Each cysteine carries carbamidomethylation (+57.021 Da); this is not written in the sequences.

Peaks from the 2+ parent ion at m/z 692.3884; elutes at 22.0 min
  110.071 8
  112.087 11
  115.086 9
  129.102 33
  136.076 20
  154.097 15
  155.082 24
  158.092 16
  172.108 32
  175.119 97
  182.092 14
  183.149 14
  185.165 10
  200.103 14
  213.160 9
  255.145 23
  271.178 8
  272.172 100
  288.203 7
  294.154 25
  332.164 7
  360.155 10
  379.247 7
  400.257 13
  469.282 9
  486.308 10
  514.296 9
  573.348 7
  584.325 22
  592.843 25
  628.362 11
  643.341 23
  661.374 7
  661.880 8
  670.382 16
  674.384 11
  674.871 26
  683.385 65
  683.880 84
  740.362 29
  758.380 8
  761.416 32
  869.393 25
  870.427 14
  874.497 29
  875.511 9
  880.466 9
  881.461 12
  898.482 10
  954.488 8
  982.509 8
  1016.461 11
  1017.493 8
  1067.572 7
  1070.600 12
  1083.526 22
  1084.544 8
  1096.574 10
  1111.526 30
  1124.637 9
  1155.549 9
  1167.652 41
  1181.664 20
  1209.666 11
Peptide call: QAPGRISTSPTLR
ID confidence: confident
Modifications: none
Monoisotopic mass: 1382.7630 Da
Matched intensity: 52%
Backbone bonds with an ion: 8 of 12
Measured neutral mass: 1382.762 Da
Order not fixed by the main ion series: P3-R5, T8-S9, P10-T11
Peak assignments:
  110.071 8 unassigned
  112.087 11 immonium R-NH3
  115.086 9 unassigned
  129.102 33 unassigned
  136.076 20 unassigned
  154.097 15 unassigned
  155.082 24 internal PG
  158.092 16 y1-NH3
  172.108 32 a2
  175.119 97 y1
  182.092 14 b2-H2O
  183.149 14 unassigned
  185.165 10 unassigned
  200.103 14 b2
  213.160 9 unassigned
  255.145 23 unassigned
  271.178 8 y2-NH3
  272.172 100 unassigned
  288.203 7 y2
  294.154 25 unassigned
  332.164 7 unassigned
  360.155 10 unassigned
  379.247 7 unassigned
  400.257 13 unassigned
  469.282 9 y4-NH3
  486.308 10 y4
  514.296 9 unassigned
  573.348 7 unassigned
  584.325 22 y11-NH3++
  592.843 25 y11++
  628.362 11 y12++
  643.341 23 unassigned
  661.374 7 unassigned
  661.880 8 unassigned
  670.382 16 unassigned
  674.384 11 y6
  674.871 26 unassigned
  683.385 65 p-H2O++
  683.880 84 p-NH3++
  740.362 29 unassigned
  758.380 8 unassigned
  761.416 32 y7
  869.393 25 unassigned
  870.427 14 unassigned
  874.497 29 y8
  875.511 9 unassigned
  880.466 9 b9-H2O
  881.461 12 b9-NH3
  898.482 10 b9
  954.488 8 unassigned
  982.509 8 unassigned
  1016.461 11 unassigned
  1017.493 8 unassigned
  1067.572 7 unassigned
  1070.600 12 y10-NH3
  1083.526 22 unassigned
  1084.544 8 unassigned
  1096.574 10 b11
  1111.526 30 unassigned
  1124.637 9 unassigned
  1155.549 9 unassigned
  1167.652 41 y11-NH3
  1181.664 20 a12
  1209.666 11 b12

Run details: Sample details: run type: standard. Fragmentation was carried out by HCD. The sample consists of synthetic peptides.